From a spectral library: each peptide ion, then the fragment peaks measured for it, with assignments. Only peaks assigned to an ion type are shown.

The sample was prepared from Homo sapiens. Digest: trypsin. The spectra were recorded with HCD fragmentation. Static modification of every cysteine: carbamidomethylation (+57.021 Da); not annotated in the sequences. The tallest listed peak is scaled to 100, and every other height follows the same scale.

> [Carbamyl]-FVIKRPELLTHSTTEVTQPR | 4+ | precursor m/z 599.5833
120.080:69.2 "F immonium"
163.086:100.0 "a1+"
175.119:29.4 "y1+"
191.081:45.1 "b1+"
255.144:23.7 "y2-NH3+"
272.171:28.1 "y2+"
290.148:23.4 "b2+"
400.228:12.1 "y3+"
501.276:76.4 "y4+"
569.283:11.2 "y10-H2O++"
665.030:15.6 "y17+++"
702.727:18.3 "y18+++"
729.385:55.7 "y6+"
735.745:25.4 "y19+++"
830.434:67.8 "y7+"
931.480:44.6 "y8+"
1018.506:51.5 "y9+"
Conf.: very high

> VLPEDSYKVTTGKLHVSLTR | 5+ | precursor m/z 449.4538
110.072:9.8 "H immonium"
136.076:19.7 "Y immonium"
173.129:6.9 "internal VT-CO"
175.120:16.2 "y1+"
185.165:100.0 "a2+"
186.124:13.8 "y3-H2O++"
199.108:28.4 "internal PE-CO"
201.124:5.8 "internal VT"
209.140:6.2 "internal HV-CO"
213.160:23.5 "b2+"
227.102:23.0 "internal PE"
237.134:6.8 "internal HV"
251.151:7.2 "internal LH"
259.141:6.7 "y2-NH3+"
276.167:6.5 "y2+"
292.166:5.2 "internal YK"
342.130:36.3 "internal PED"
356.709:17.5 "y6++"
389.251:11.8 "y3+"
413.251:6.5 "y7++"
429.162:11.1 "internal PEDS"
436.268:5.1 "internal GKLH"
476.283:74.5 "y4+"
505.810:15.5 "y9++"
556.333:23.3 "y10++"
575.353:55.9 "y5+"
592.226:9.6 "internal PEDSY"
597.855:5.5 "y11-H2O++"
602.334:6.7 "y16+++"
602.671:8.2 "y16+++ isotope"
606.857:40.5 "y11++"
656.394:17.8 "y12++"
712.410:56.4 "y6+"
825.495:25.0 "y7+"
1010.611:6.3 "y9+"
Conf.: very high

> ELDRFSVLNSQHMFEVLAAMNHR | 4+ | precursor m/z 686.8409
104.053:11.0 "M immonium"
110.071:20.2 "H immonium"
120.081:18.6 "F immonium"
175.118:17.4 "y1+"
185.128:5.2 "internal LA"
279.133:5.5 "y4++"
312.178:7.7 "y2+"
314.651:17.2 "y5++"
350.170:20.3 "y6++"
406.712:9.9 "y7++"
426.219:27.7 "y3+"
557.259:45.2 "y4+"
628.295:78.0 "y5+"
682.312:5.8 "y6-NH3+"
699.332:100.0 "y6+"
705.348:5.3 "b12-NH3++"
713.855:18.6 "b12++"
728.351:6.4 "y12++"
779.373:16.9 "b13++"
812.417:31.0 "y7+"
829.409:6.0 "b7-H2O+"
835.889:4.9 "y14++"
836.395:5.6 "y14++ isotope"
847.427:19.5 "b7+"
852.909:18.5 "b14++"
908.419:10.9 "b15-H2O++"
917.429:88.6 "b15++"
957.955:6.9 "b16-H2O++"
958.458:9.6 "b16-NH3++"
960.513:10.3 "b8+"
966.964:63.0 "b16++"
1023.506:14.9 "b17++"
1024.006:21.8 "b17++ isotope"
1059.024:8.6 "b18++"
1289.633:10.9 "b11+"
Conf.: very high

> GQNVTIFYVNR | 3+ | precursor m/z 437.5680
120.082:100.0 "F immonium"
136.076:52.9 "Y immonium"
169.061:4.6 "b2-NH3+"
175.120:23.8 "y1+"
186.088:7.1 "b2+"
214.119:5.4 "internal NV"
272.137:15.1 "a3+"
289.163:9.4 "y2+"
388.232:52.8 "y3+"
500.247:7.6 "b5+"
551.296:74.0 "y4+"
698.362:45.1 "y5+"
Conf.: very high

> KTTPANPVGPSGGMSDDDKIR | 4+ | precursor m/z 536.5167
104.053:15.1 "M immonium"
127.087:37.0 "internal GP-CO"
155.081:24.7 "internal GP"
157.097:8.9 "b3-H2O++"
167.081:5.0 "internal PS-H2O"
169.133:44.6 "internal PV-CO"
175.071:5.9 "internal SD-CO"
175.119:24.0 "y1+"
185.092:8.5 "internal PS"
197.128:7.4 "internal PV"
202.082:5.0 "internal SGG"
203.066:6.0 "internal SD"
224.103:8.8 "internal GPS-H2O"
242.113:10.4 "internal GPS"
254.149:6.3 "internal PVG"
266.166:5.7 "y4++"
283.140:12.5 "internal PAN"
288.202:7.3 "y2+"
299.134:5.5 "internal GPSG"
307.168:12.5 "b6++"
331.197:8.0 "b3+"
355.695:15.0 "b7++"
416.297:17.4 "y3+"
424.709:6.1 "y7++"
426.531:14.1 "y12+++"
499.287:13.0 "b5+"
518.739:8.0 "y9++"
531.324:9.9 "y4+"
547.250:23.7 "y10++"
581.761:6.0 "y11-H2O++"
590.766:25.7 "y11++"
595.319:6.3 "b6-H2O+"
596.303:27.7 "b6-NH3+"
613.330:100.0 "b6+"
639.292:34.5 "y12++"
646.351:11.2 "y5+"
658.798:9.3 "y13-H2O++"
667.803:79.6 "y13++"
761.377:10.3 "y6+"
848.409:29.5 "y7+"
979.450:7.0 "y8+"
1036.472:8.7 "y9+"
1093.493:14.6 "y10+"
1180.526:16.9 "y11+"
Conf.: very high

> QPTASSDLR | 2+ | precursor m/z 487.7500
145.098:12.9 "internal TA-CO"
158.093:5.5 "y1-NH3+"
173.092:10.2 "internal TA"
175.120:23.7 "y1+"
181.098:13.1 "internal PT-H2O"
199.109:4.2 "internal PT"
208.109:27.1 "b2-H2O+"
209.093:22.2 "b2-NH3+"
288.204:100.0 "y2+"
309.159:3.6 "b3-H2O+"
310.140:17.6 "b3-NH3+"
381.180:3.8 "b4-NH3+"
403.232:3.8 "y3+"
490.263:13.0 "y4+"
577.296:47.6 "y5+"
648.334:19.8 "y6+"
669.285:40.2 "b7-H2O+"
731.366:4.5 "y7-H2O+"
749.380:33.2 "y7+"
Conf.: very high